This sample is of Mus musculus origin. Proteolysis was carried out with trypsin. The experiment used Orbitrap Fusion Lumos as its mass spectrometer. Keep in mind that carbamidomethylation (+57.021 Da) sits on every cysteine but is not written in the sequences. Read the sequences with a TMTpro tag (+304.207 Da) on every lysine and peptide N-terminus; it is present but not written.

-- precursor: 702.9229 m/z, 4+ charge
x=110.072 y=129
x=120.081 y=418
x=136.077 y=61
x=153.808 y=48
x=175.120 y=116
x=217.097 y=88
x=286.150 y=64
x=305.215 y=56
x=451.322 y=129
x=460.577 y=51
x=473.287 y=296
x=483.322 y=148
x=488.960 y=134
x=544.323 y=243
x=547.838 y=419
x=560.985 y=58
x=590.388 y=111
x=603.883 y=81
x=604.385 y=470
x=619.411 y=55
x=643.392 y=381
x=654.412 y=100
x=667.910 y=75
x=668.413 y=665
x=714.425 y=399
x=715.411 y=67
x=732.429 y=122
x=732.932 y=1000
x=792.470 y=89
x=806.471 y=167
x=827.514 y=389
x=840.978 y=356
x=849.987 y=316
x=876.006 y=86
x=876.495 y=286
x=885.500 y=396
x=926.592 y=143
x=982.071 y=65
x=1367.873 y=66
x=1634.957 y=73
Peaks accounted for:
175.120 → y1 +R
473.287 → y4 +GLQ
544.323 → y5 +A
643.392 → y6 +V
714.425 → y7 +A
827.514 → y8 +L
926.592 → y9 +V
483.322 → b3^2 +KLD
547.838 → b4^2 +E
604.385 → b5^2 +L
668.413 → b6^2 +Q
732.932 → b7^2 +E
806.471 → b8^2 +F
849.987 → b9^2 +S
885.500 → b10^2 +A
286.150 → y2-NH3
840.978 → b9-H2O^2
876.495 → b10-H2O^2
120.081 → imm. F
305.215 → cleaved tag
Proposed peptides: {"KLDELQEFSAIVLAVAGLQR": "99%"}
Monoisotopic mass: 2807.6406 Da; Matched intensity: 80%; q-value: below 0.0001; Source protein: Porphobilinogen deaminase (Hmbs, P22907); Protein positions: 176-195; Organism: Mus musculus; Observed mass: 2807.662 Da